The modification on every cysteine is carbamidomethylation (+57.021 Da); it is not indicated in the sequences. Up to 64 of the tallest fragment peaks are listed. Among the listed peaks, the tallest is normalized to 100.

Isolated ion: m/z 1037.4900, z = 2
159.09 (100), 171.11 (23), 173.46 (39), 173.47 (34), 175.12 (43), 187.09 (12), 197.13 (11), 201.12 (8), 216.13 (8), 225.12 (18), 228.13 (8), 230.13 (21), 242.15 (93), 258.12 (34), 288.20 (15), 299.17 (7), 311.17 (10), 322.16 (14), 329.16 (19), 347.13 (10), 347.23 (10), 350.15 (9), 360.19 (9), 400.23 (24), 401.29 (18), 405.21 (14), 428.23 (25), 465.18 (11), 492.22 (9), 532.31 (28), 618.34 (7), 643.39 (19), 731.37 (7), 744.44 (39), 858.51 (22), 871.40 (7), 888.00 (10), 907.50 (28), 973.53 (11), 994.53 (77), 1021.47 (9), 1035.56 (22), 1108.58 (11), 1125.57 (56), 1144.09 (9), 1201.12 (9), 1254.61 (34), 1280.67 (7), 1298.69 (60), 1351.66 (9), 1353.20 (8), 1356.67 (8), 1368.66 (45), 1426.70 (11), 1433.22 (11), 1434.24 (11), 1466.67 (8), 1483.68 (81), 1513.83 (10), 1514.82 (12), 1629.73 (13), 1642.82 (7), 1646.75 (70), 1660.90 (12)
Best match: VAAWYDNEMSYTNQLIR
Reliability: very strong, 99%
Backbone bonds with an ion: 14 of 16
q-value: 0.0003
Measured neutral mass: 2072.965 Da
Stretches of unproven order: V1-A2, N13-Q14
Fragment matches: 159.09 is Imm-W, 171.11 is b2, 175.12 is y1, 230.13 is internal-AW-CO, 242.15 is b3, 258.12 is internal-AW, 288.20 is y2, 322.16 is internal-WY-CO, 329.16 is internal-AAW, 350.15 is internal-WY, 400.23 is a4, 401.29 is y3, 428.23 is b4, 465.18 is internal-WYD, 492.22 is internal-AAWY, 643.39 is y5, 744.44 is y6, 907.50 is y7, 994.53 is y8, 1125.57 is y9, 1254.61 is y10, 1368.66 is y11, 1483.68 is y12, 1629.73 is y13-NH3, 1646.75 is y13

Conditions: The sample: organism: mouse gut microbiome with Escherichia coli spike-in; material: feces peptides spiked with E. coli peptides; treatment: 13C-labeled E. coli peptide spike-in; dose: 2 atom% 13C. Digestion protease: trypsin. Data were collected with HCD fragmentation on Orbitrap Fusion.